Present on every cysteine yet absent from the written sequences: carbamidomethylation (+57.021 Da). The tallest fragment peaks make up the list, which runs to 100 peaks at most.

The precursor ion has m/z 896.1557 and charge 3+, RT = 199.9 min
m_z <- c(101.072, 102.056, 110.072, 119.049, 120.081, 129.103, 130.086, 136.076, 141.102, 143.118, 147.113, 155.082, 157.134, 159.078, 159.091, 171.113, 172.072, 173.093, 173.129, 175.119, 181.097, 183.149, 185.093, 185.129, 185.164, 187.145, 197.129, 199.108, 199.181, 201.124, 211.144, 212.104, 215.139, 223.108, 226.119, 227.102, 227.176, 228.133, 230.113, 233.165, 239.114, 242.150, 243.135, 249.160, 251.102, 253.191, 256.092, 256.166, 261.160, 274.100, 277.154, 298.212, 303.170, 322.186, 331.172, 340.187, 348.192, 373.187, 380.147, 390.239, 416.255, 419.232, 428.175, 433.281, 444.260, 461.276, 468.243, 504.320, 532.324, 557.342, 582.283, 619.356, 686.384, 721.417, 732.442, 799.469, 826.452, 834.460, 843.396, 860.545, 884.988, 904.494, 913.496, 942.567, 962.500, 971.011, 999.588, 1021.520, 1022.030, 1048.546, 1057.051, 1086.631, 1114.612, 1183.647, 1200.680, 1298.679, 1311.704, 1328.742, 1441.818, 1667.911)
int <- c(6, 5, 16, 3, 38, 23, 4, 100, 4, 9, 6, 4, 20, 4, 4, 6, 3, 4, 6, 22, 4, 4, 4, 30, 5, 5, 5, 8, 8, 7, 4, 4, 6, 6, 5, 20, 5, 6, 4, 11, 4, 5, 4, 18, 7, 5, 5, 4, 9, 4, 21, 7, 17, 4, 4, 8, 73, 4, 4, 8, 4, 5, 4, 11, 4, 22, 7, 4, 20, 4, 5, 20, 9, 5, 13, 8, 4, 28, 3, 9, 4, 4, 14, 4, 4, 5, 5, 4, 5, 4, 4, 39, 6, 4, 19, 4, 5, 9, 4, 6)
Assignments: 101.072: immonium Q | 102.056: immonium E | 120.081: immonium F | 136.076: immonium Y | 155.082: internal-AT-H2O | 157.134: a2 | 159.078: internal-GT | 171.113: internal-TP-CO | 173.093: internal-AT | 173.129: internal-LS-CO | 175.119: y1 | 181.097: internal-TP-H2O | 183.149: internal-PI-CO | 185.093: internal-SP | 185.129: b2 | 199.108: internal-TP | 199.181: internal-LI-CO | 201.124: internal-LS | 211.144: internal-PI | 212.104: internal-NP | 215.139: internal-EL-CO | 227.102: internal-PE | 227.176: internal-LI | 233.165: internal-IF-CO | 242.150: internal-LQ | 243.135: internal-EL | 249.160: internal-LY-CO | 261.160: internal-IF | 277.154: internal-LY | 298.212: internal-LIA | 322.186: y2 | 340.187: internal-PEL | 348.192: b3 | 390.239: internal-LYL | 433.281: a4 | 461.276: b4 | 468.243: internal-PELQ | 532.324: y4 | 619.356: y5 | 721.417: y12++ | 732.442: y6 | 834.460: y14++ | 860.545: y7 | 884.988: y15++ | 904.494: y16-H2O++ | 913.496: y16++ | 962.500: y17-NH3++ | 971.011: y17++ | 1048.546: y19-NH3++ | 1057.051: y19++ | 1086.631: y9 | 1183.647: y10-NH3 | 1200.680: y10 | 1311.704: y11-NH3 | 1328.742: y11 | 1441.818: y12 | 1667.911: y14
Putative peptide: ALYLIATN(deam)GTPELQNPEKLSPIFR, 99%
Modified residues: deamidation on N8; Chemical formula: C123H196N30O37; Theoretical neutral mass: 2685.4378 Da; Error: +2.8 ppm; Share of listed intensity explained: 75%; Bond coverage: 18 of 23; Observed mass: 2685.445 Da

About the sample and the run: Origin (species): Homo sapiens. The sample: strain: ZR-75-1; material: cultured breast cancer cells; health: breast carcinoma cell line; method: label-free LC-MS/MS, Q Exactive. Enzyme: trypsin. Ion dissociation was performed by HCD.